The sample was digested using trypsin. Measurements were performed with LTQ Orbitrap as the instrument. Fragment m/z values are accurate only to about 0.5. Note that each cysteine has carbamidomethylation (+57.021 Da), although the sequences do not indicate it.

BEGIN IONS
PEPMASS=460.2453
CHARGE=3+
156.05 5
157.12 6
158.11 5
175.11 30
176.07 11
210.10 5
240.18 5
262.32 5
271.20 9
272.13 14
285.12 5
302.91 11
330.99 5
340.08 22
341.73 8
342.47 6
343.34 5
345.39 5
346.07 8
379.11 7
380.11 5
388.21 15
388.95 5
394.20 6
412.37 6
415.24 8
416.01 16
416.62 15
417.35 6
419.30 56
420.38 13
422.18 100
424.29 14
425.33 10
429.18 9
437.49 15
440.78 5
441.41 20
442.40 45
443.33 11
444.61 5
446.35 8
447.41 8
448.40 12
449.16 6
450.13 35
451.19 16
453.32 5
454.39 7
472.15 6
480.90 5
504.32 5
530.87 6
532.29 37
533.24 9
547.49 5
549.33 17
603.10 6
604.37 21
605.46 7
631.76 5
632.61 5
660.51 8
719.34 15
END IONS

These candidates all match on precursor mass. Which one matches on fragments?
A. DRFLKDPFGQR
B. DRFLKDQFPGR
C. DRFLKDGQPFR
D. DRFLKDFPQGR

Option C.

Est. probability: 99%
Interpreted peaks: 422.18: y10+++, 419.30: y3+ or b3+, 532.29: b4+, 175.11: y1+, 604.37: y5+, 388.21: b6++, 719.34: y6+, 272.13: b2+, 424.29: y7++, 302.91: y5++, 533.24: b4+ M+1, 660.51: b5+, 605.46: y5+ M+1, 157.12: y1-H2O+